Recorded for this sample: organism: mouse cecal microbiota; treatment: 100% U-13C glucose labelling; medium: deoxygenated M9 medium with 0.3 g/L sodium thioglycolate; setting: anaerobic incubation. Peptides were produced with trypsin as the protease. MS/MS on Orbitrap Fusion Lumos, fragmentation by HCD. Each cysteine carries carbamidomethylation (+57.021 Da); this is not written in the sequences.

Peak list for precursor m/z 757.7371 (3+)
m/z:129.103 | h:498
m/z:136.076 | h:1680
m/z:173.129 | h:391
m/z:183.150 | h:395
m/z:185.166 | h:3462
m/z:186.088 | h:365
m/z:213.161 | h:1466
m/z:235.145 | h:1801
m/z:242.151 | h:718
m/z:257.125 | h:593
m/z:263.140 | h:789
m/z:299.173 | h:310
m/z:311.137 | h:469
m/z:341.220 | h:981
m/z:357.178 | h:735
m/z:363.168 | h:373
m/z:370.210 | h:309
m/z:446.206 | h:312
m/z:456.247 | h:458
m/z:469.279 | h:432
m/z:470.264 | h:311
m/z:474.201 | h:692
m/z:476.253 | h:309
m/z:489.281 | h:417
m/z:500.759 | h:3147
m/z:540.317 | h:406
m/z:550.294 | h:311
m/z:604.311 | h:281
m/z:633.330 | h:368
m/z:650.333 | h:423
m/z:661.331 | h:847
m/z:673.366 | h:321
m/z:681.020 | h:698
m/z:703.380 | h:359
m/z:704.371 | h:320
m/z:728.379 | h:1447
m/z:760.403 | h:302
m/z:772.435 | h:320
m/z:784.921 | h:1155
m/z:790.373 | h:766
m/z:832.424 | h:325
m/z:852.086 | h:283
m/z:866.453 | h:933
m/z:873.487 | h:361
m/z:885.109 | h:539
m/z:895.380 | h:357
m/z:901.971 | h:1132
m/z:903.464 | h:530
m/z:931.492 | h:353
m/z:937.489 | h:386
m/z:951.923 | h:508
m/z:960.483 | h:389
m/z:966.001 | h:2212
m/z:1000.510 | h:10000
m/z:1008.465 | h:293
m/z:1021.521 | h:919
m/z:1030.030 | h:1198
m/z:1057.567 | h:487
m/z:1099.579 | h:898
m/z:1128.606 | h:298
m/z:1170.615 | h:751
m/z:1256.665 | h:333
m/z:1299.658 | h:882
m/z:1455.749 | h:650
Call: VLQGAAYLGVEAVPIEGDEKGR 99%
Elemental formula: C100H163N27O33; Monoisotopic mass: 2270.1907 Da; Intensity explained: 76%; Bond coverage: 17 of 21; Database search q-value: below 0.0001
Annotation:
y4: 489.28
y5: 604.31
y6: 661.33
y7: 790.37
y8: 903.46
y9: 1000.51
y9 2+: 500.76
y10: 1099.58
y10 2+: 550.29
y11: 1170.62
y12: 1299.66
y12 2+: 650.33
y14: 1455.75
y14 2+: 728.38
y15 2+: 784.92
y16 2+: 866.45
y17 2+: 901.97
y18 2+: 937.49
y19 2+: 966.00
y20 2+: 1030.03
b2: 213.16
b3: 341.22
b5: 469.28
b6: 540.32
b7: 703.38
b9: 873.49
y20-NH3 2+: 1021.52
a2: 185.17
internal QG: 186.09
internal LQ: 242.15
internal QGA: 257.13
internal LQG: 299.17
internal GVEA: 357.18
internal GAAY: 363.17
internal LQGA: 370.21
imm Y: 136.08